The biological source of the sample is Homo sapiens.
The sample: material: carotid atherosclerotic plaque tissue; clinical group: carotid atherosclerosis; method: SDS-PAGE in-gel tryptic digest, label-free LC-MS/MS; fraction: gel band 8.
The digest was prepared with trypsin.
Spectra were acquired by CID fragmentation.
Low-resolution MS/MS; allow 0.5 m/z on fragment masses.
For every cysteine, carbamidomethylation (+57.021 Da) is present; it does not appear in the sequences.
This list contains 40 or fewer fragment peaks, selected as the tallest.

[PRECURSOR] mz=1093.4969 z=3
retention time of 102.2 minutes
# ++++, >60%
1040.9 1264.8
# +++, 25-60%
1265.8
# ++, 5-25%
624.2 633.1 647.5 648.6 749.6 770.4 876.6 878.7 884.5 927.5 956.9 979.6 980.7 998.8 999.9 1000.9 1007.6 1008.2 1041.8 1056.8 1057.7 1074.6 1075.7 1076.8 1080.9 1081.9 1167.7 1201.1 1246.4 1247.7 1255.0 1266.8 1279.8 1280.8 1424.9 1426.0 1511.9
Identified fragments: 648.6 y6 | 749.6 y7 +T | 878.7 y8 +E | 979.6 y9 +T | 1167.7 y11 +ST | 1264.8 y12 +P | 633.1 y12(2+) | 1424.9 y13 +C | 1511.9 y14 +S | 956.9 y18(2+) | 1056.8 y20(2+) +LS | 1255.0 y24(2+) | 770.4 b7 | 980.7 b9 +PI | 1279.8 b12 +DAL | 927.5 b18(2+) | 1007.6 b19(2+) +C | 1247.7 y12-17 | 998.8 b19-18(2+) | 1265.8 y12 isotope | 1280.8 b12 isotope | 1426.0 y13 isotope
Rank 1: KPADDQDPIDALSGDLDSCPSTTETSQNTAK as its M+1 isotope, probability 90%
Protein: Calpastatin (CAST, P20810) | Location: 643-673 | Taxon: Homo sapiens | Residues whose order the peaks leave open: K1-D7, P8-I9, D10-A11, G14-D17, S21-T22, S26-K31